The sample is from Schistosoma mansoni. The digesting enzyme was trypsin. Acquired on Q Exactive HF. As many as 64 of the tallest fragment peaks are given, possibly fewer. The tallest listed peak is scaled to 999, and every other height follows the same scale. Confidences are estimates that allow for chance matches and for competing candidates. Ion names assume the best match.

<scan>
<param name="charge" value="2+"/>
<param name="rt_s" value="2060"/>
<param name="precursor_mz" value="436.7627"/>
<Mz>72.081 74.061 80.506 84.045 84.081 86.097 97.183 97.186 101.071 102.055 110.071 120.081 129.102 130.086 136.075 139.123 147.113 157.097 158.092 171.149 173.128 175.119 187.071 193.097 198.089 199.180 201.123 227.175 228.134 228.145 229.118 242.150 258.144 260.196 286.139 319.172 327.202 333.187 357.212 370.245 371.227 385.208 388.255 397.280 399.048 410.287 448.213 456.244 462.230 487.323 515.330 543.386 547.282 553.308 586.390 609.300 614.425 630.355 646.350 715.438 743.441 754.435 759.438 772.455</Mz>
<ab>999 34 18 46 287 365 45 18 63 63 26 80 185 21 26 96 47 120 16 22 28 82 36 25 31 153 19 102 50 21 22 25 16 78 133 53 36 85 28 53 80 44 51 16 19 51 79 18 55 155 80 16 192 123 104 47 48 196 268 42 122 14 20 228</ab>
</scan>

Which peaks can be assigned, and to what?
175.119 → y_1 +R
319.172 → y_3 +GS
448.213 → y_4 +E
547.282 → y_5 +V
646.350 → y_6 +V
759.438 → y_7 +L
227.175 → b_2 +LL
158.092 → y_1-NH3
199.180 → a_2
187.071 → int. EG
201.123 → int. VE-CO
229.118 → int. VE
72.081 → Imm-V
84.045 → Imm-E-H2O
86.097 → Imm-L/I
102.055 → Imm-E

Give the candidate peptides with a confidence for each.
* LLVVEGSR (confidence 95%)
Likely also present: VGEVVQLK, 2+, precursor 436.27. Ions: y_1 147.113, b_2 157.097, y_2 260.196, b_3 286.139, b_4 385.208, y_3 388.255, y_4 487.323, y_5 586.390, y_6 715.438, y_7 772.455